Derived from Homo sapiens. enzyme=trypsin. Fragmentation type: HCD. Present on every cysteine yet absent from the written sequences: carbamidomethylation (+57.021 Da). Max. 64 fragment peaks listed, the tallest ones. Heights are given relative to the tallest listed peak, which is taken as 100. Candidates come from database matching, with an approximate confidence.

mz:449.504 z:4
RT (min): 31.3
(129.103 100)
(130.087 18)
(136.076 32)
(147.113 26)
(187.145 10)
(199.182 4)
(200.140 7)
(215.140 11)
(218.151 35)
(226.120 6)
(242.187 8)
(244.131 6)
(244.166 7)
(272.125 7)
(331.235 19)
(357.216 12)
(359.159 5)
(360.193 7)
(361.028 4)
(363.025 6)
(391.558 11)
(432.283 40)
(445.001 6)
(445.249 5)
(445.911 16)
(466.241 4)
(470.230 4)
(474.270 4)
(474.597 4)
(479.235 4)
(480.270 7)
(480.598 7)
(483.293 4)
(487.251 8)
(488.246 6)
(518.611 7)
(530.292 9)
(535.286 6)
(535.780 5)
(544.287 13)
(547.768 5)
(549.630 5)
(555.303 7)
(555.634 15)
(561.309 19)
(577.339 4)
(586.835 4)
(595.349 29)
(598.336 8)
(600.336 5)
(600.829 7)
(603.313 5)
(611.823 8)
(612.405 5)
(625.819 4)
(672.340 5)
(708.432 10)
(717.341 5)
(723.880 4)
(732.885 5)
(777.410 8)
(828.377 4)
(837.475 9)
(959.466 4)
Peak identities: [(147.113, "y1 +K"), (218.151, "y2 +A"), (331.235, "y3 +L"), (432.283, "y4 +T"), (595.349, "y5 +Y"), (708.432, "y6 +I"), (837.475, "y7 +E"), (483.293, "y8^2 +K"), (598.336, "y10^2 +TE"), (480.270, "y12^3 +DK"), (777.410, "y13^2 +N[Deamidated]"), (518.611, "y13^3"), (561.309, "y14^3 +K"), (242.187, "b2 +IK"), (357.216, "b3 +N[Deamidated]"), (600.336, "b5 +DK"), (544.287, "b9^2"), (600.829, "b10^2 +I"), (732.885, "b12^2 +YT"), (129.103, "y1-H2O"), (130.087, "y1-NH3"), (200.140, "y2-H2O"), (577.339, "y5-H2O"), (535.286, "b9-H2O^2"), (535.780, "b9-NH3^2"), (723.880, "b12-H2O^2"), (445.001, "parent-H2O^4"), (445.249, "parent-NH3^4"), (187.145, "internal TL-CO"), (215.140, "internal TL"), (244.131, "internal KN[Deamidated]"), (359.159, "internal KN[Deamidated]D"), (487.251, "internal KN[Deamidated]DK"), (136.076, "imm. Y")]
Rank 1: IKN[Deamidated]DKTEKEIYTLAK
Probability correct: 0.99
Modified residues: deamidation on N3 | Formula: C80H135N19O27 | Share of listed intensity explained: 73% | Species: Homo sapiens | Order not fixed by the main ion series: D4-K5, T6-E7